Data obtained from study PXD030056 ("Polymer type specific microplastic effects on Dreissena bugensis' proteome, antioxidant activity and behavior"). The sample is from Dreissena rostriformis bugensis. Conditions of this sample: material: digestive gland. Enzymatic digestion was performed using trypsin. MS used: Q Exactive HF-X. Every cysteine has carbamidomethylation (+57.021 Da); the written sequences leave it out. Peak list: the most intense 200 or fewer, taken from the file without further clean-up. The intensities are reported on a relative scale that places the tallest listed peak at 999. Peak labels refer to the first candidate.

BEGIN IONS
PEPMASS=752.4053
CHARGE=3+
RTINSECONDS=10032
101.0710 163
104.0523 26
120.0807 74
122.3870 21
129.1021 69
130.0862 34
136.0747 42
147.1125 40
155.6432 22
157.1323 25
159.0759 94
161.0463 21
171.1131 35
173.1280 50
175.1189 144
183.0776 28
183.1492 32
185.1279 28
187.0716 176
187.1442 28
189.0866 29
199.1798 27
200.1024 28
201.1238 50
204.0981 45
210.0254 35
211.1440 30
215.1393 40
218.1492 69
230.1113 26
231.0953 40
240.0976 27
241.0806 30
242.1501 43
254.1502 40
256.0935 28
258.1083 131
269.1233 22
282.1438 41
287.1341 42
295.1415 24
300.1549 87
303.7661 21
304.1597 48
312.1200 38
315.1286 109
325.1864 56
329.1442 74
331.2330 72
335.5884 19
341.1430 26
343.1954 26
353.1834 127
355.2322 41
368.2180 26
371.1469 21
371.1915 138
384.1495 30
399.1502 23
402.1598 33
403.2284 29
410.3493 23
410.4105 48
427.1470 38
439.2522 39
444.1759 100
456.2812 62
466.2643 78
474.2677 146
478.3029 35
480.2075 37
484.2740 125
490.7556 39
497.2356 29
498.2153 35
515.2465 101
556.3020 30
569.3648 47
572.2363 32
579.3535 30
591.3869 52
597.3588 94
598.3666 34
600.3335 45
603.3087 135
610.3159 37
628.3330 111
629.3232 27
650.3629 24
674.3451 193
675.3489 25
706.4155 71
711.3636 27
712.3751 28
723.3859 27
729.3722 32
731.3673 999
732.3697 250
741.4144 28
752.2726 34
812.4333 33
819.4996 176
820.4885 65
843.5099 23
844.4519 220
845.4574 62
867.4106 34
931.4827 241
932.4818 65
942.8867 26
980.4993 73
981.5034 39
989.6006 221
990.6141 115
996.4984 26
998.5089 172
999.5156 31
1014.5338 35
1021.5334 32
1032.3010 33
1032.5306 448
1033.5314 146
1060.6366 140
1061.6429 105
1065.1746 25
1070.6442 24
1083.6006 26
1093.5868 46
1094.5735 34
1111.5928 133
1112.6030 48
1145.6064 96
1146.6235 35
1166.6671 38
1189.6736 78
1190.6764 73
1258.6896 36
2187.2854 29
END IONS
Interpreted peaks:
175.1189: y1 +R
304.1597: y2 +E
403.2284: y3 +V
474.2677: y4 +A
603.3087: y5 +E
674.3451: y6 +A
731.3673: y7 +G
844.4519: y8 +L
931.4827: y9 +S
1032.5306: y10 +T
1145.6064: y11 +I
1258.6896: y12 +L
187.0716: b2 +EG
300.1549: b3 +L
371.1915: b4 +A
484.2740: b5 +L
597.3588: b6 +I
287.1341: y2-NH3
282.1438: b3-H2O
353.1834: b4-H2O
466.2643: b5-H2O
579.3535: b6-H2O
980.4993: b10-NH3
1093.5868: b11-NH3
159.0759: a2
343.1954: a4
456.2812: a5
569.3648: a6
157.1323: int(LA-CO)
171.1131: int(GL)
173.1280: int(SL-CO)
185.1279: int(LA)
187.1442: int(IT-CO)
189.0866: int(TS)
201.1238: int(SL)
215.1393: int(IT)
230.1113: int(TQ)
240.0976: int(GAE-H2O)
242.1501: int(QL)
258.1083: int(GAE)
329.1442: int(GAEA)
355.2322: int(QLI)
101.0710: imm Q
598.3666: b6 isotope
675.3489: y6 isotope
732.3697: y7 isotope
845.4574: y8 isotope
932.4818: y9 isotope
981.5034: b10-NH3 isotope
1033.5314: y10 isotope
Possible identities:
1. EGLALINGTQLITSLGAEAVER | very likely, 90%
PTMs: none
Elemental formula: C97H167N27O34
Calculated mass: 2254.2169 Da
Cleavages seen: 17 of 21
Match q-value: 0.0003